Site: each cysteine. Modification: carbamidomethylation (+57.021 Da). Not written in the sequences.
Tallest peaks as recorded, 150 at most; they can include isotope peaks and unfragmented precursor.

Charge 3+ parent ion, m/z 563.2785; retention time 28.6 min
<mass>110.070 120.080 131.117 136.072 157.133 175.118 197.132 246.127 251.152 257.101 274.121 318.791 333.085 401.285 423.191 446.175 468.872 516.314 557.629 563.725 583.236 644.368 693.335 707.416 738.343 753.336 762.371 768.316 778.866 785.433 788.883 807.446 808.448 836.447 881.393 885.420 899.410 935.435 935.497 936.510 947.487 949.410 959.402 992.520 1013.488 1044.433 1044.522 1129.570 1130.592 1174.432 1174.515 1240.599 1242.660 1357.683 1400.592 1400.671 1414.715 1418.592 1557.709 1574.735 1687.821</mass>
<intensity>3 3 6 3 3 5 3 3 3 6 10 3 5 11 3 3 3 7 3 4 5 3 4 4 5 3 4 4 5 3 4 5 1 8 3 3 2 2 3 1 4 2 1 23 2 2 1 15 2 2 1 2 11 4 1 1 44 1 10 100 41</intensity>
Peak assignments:
y1: 175.118
y3: 401.285
y4: 516.314
y5: 644.368
y6: 807.446
y7: 935.497
y8: 992.520
y9: 1129.570
y10: 1242.660
y11: 1357.683
y12: 1414.715
y13: 1574.735
b2: 274.121
b4: 446.175
b7: 753.336
b8: 881.393
y13-NH3: 1557.709
y13-H2O++: 778.866
a2: 246.127
p: 1687.821
internal IH: 251.152
internal CGD: 333.085
immonium H: 110.070
y6 M+1: 808.448
Top candidate: ICGDIHGQYQDLLR, probability 0.99
PTMs: only the fixed ones
Chemical formula: C72H114N22O23S
Mass error: -0.7 ppm
Intensity explained: 75%
Backbone bonds with an ion: 12 of 13
Residues the ladder does not order: none

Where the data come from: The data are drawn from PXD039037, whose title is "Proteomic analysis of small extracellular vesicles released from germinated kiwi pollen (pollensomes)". organism=Actinidia chinensis. The sample: material: extracellular vesicles from pollen; treatment: germinated pollen; medium: germination medium (10% sucrose, boric acid, calcium nitrate). Protease for the digest: trypsin. The measurements were made on TripleTOF 6600.